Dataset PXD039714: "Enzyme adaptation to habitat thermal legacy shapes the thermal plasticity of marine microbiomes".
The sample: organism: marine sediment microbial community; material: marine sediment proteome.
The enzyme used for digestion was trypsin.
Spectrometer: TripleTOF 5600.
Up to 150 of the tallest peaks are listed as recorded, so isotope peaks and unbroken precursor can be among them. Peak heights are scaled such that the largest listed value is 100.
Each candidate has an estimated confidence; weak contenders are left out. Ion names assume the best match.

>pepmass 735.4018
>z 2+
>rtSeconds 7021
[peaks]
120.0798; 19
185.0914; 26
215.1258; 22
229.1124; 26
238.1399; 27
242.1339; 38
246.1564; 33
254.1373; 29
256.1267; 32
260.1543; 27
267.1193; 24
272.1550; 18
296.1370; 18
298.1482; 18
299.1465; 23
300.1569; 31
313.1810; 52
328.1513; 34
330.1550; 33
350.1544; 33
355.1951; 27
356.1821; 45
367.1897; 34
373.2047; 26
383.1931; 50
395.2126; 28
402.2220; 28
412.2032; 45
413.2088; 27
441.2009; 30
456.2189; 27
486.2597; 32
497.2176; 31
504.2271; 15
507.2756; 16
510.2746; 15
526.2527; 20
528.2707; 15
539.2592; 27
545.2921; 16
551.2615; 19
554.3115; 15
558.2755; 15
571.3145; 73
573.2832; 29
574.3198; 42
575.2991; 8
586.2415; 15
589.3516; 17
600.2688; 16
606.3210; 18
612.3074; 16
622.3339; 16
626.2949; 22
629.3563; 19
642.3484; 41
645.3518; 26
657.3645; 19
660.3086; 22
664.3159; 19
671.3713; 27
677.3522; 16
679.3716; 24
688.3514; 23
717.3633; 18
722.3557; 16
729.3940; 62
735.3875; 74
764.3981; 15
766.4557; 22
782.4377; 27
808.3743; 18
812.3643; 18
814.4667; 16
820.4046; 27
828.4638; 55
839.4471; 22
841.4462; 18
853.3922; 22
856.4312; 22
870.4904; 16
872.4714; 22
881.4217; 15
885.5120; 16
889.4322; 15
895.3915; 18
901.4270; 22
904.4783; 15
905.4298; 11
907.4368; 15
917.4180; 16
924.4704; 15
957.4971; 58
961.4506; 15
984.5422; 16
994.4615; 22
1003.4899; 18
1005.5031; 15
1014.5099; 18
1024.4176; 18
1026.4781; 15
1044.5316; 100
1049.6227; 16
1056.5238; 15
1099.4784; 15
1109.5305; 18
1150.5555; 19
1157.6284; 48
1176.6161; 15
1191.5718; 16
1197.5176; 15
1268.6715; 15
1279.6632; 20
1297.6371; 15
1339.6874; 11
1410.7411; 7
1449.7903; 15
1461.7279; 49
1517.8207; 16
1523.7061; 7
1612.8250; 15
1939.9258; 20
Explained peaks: 246.1564 y2, 313.1810 b3, 571.3145 y5, 642.3484 b6, 729.3940 y7, 828.4638 y8, 957.4971 y9, 1044.5316 y10, 1157.6284 y11, 1268.6715 y12-NH3
Top candidate: ALQLSEVSAPLDAR
Probability: 99%
Calculated mass: 1468.7886 Da
Error: +0.3 ppm
Share of listed intensity explained: 18%
Bonds covered: 7 of 13
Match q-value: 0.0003